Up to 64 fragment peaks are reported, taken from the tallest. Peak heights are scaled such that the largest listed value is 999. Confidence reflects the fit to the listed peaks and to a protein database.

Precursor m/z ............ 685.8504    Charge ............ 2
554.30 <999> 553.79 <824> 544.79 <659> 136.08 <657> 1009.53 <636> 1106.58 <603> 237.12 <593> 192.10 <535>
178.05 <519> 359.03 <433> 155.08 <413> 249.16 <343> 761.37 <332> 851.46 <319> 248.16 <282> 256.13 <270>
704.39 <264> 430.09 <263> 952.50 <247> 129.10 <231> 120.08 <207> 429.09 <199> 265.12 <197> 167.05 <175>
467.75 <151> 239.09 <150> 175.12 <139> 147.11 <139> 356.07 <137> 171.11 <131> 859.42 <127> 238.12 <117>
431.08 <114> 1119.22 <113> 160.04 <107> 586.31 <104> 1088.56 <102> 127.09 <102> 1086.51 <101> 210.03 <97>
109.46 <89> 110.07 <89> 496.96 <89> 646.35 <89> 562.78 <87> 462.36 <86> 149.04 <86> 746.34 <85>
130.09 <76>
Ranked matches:
1. YTPGTFTNQITK - almost certain, 99%
Modifications: none
Formula: C62H95N15O20
Mass error: -1.1 ppm
Share of listed intensity explained: 63%
Bond coverage: 7 of 11
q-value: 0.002
Measured neutral mass: 1369.686 Da
Residues the ladder does not order: Y1-T2, T7-I10
Annotation:
- 120.08: imm. F
- 127.09: internal PG-CO
- 129.10: y1-H2O+
- 130.09: y1-NH3+
- 136.08: imm. Y
- 147.11: y1+
- 155.08: internal PG
- 237.12: a2+
- 248.16: y2+
- 256.13: internal TPG
- 265.12: b2+
- 467.75: y8-H2O++
- 544.79: y10-H2O++
- 553.79: y10++
- 554.30: y10++ 13C
- 586.31: y5-NH3+
- 704.39: y6+
- 851.46: y7+
- 952.50: y8+
- 1009.53: y9+
- 1088.56: y10-H2O+
- 1106.58: y10+

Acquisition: Sample details: organism: bacterioplankton community (unclassified bacteria); material: seawater, 0.2-3 µm filter fraction (free-living bacteria); setting: coastal North Sea, 1 m depth, spring phytoplankton bloom; time: sampling day 7; time of day: 9 pm (late); fraction: gel slice 20. Enzymatic digestion was performed using trypsin. Instrument: Q Exactive, HCD.